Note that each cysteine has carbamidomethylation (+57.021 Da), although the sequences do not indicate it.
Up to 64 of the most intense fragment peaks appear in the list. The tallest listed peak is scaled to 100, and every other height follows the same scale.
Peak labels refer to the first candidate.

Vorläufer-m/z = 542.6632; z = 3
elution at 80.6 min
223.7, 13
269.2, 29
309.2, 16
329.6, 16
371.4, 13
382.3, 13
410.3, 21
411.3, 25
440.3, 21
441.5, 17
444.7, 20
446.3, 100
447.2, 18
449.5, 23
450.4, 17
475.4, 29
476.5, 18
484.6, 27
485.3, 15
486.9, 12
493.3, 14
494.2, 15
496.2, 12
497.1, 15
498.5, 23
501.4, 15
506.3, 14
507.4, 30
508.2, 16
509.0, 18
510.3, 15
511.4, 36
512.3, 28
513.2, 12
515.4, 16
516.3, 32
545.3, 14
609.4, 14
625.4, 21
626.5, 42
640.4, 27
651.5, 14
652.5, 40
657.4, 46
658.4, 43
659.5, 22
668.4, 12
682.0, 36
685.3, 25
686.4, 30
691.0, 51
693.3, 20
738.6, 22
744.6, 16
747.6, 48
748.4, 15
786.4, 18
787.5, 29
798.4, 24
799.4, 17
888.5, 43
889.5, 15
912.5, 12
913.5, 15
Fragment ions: 309.2 y2; 446.3 y3; 223.7 y3^2; 545.3 y4; 658.4 y5; 787.5 y6; 888.5 y7; 444.7 y7^2; 501.4 y8^2; 626.5 y10^2; 691.0 y11^2; 747.6 y12^2; 625.4 b5; 485.3 b8^2; 640.4 y5-H2O; 738.6 b6 or y12-H2O^2; 447.2 y3 isotope; 889.5 y7 isotope
Assignment: K(+4)LEHLITELVHQR(+6) (0.99)
Modifications: a SILAC label on K1 and a heavy SILAC label on R13
Elemental formula: C66[13C]6H118[2H]4N22O20
Theoretical neutral mass: 1624.9658 Da
Precursor mass error: +1.2 ppm
Matched intensity: 37%
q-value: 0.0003
Organism: Homo sapiens
Observed mass: 1624.968 Da

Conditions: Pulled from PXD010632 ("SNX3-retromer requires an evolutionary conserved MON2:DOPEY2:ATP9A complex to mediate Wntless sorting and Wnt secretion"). Derived from Homo sapiens. Sample details: strain: RPE-1; material: cell lysate; extract: GFP nanotrap immunoprecipitation; silac channels: GFP (light), GFP-SNX3 (medium), GFP-SNX12 (heavy). The enzyme used for digestion was trypsin. MS instrument: LTQ Orbitrap Velos | fragmentation: CID. Fragments were measured at unit resolution, so match them within 0.5 m/z.